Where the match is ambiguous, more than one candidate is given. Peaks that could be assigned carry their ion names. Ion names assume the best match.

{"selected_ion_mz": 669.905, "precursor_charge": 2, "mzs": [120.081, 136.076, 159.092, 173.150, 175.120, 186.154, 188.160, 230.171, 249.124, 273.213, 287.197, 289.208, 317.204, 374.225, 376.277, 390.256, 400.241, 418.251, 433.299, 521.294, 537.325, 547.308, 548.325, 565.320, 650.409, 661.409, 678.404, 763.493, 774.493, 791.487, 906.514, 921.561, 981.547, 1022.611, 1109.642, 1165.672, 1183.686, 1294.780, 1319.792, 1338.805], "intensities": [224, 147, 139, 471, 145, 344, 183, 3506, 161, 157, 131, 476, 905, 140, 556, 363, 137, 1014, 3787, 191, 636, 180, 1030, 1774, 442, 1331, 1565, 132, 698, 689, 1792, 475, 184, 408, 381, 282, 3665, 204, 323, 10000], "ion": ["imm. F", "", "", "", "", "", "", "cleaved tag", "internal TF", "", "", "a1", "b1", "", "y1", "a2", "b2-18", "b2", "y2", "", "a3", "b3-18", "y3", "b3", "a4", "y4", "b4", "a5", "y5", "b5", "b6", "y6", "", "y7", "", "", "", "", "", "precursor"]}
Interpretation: (tmt)-STFIIDGK(tmt)
ID confidence: almost certain
Calculated mass: 1337.7960 Da | Share of listed intensity explained: 82% | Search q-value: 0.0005 | Species: Cupriavidus necator | Precursor neutral mass: 1337.795 Da

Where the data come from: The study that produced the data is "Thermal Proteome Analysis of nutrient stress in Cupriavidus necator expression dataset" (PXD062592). The sample analysed here came from Cupriavidus necator H16. Sample conditions: strain: H16; material: cells. Digestion: trypsin. Recorded on Q Exactive. Multiply charged fragments may be listed at their singly charged m/z, since the data were charge-deconvoluted.